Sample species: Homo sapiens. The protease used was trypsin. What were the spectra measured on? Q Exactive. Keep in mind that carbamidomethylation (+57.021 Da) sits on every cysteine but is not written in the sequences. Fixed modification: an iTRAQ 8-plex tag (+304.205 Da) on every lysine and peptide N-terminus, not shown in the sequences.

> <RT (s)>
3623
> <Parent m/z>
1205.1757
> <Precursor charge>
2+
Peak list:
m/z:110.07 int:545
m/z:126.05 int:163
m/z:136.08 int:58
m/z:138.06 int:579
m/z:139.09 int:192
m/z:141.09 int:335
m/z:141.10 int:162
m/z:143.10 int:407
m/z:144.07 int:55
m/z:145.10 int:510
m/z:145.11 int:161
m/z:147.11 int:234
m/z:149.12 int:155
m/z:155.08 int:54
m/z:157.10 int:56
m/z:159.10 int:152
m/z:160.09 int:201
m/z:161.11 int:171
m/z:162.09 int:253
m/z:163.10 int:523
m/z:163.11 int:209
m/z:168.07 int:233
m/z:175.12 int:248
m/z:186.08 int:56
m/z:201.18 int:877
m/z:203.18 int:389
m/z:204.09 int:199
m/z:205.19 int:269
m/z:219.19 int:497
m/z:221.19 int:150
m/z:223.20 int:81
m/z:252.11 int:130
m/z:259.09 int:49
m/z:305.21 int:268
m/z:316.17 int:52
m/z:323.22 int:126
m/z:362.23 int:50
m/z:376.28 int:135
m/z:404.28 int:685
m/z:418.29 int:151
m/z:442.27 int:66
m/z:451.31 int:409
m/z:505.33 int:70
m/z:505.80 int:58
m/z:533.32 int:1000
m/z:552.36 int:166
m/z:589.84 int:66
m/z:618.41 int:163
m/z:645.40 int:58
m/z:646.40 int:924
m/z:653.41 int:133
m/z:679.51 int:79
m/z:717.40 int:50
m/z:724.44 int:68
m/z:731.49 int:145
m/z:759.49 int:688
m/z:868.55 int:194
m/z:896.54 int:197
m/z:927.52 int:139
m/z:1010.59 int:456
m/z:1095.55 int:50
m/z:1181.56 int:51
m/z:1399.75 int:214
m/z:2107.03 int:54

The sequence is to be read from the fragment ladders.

Converting the precursor at m/z 1205.1757 (2+) to neutral mass gives 2408.337 Da.

Take water plus a proton (19.018) as the start and read the y series from the C-terminus:
y1 451.31: +432.29 = K(+304.21)
y2 552.36: +101.05 = T
y3 653.41: +101.05 = T
y4 724.44: +71.03 = A
y 1399.75: +675.31 = residues not identified by this step
Step from the last y ion to MH+: 1009.59 = residues not identified by this step

b series, N-terminal end first, starting from the mass of a proton (1.007):
b1 404.28: +403.27 = V with the terminal +304.21
b2 533.32: +129.04 = E
b3 646.40: +113.08 = L/I
b4 759.49: +113.09 = L/I
b5 896.54: +137.05 = H
b6 1010.59: +114.05 = N

The steps fix VELLHN(675.31 Da)ATTK, where a mass stands for residues that they leave open. I and L are not distinguished.

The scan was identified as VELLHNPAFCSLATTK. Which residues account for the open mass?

- PAFC(+57.02)SL: calculated 675.305, observed 675.31
Peptide mass: 2408.335 Da (calculated).

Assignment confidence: 99%
Fragment annotation: immonium H at 110.07, intact tag at 305.21, a_1 at 376.28, b_1 at 404.28, y_1 at 451.31, a_2 at 505.33, b_2 at 533.32, y_2 at 552.36, b_8(2+) at 589.84, a_3 at 618.41, b_3 at 646.40, y_3 at 653.41, y_4 at 724.44, a_4 at 731.49, b_4 at 759.49, a_5 at 868.55, b_5 at 896.54, b_6 at 1010.59, y_10 at 1399.75